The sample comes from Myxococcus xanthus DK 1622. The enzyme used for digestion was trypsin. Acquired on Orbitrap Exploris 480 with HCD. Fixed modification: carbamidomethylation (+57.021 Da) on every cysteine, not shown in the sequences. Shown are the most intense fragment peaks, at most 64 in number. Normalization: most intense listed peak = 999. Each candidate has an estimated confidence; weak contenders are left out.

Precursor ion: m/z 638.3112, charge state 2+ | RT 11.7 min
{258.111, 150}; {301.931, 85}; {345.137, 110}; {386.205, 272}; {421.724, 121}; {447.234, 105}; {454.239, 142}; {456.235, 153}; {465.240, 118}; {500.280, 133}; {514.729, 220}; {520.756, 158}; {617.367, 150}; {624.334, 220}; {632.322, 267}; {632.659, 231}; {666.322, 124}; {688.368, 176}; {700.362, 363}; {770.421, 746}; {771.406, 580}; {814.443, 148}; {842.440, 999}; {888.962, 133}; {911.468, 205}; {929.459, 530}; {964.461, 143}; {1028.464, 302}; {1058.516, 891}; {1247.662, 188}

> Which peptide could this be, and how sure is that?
{"RLTEAEAASEQA": "99%"}

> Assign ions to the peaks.
258.111 -> internal-EQ, 386.205 -> b7++, 421.724 -> b8++, 456.235 -> b9-H2O++, 465.240 -> b9++, 500.280 -> b4, 520.756 -> b10-H2O++, 700.362 -> b6, 771.406 -> b7, 814.443 -> a8, 842.440 -> b8, 911.468 -> b9-H2O, 1058.516 -> b10

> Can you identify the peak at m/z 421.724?
m/z 421.724, ion b8++, the first 8 residues (RLTEAEAA), charge 2+.

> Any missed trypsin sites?
1, namely after R1.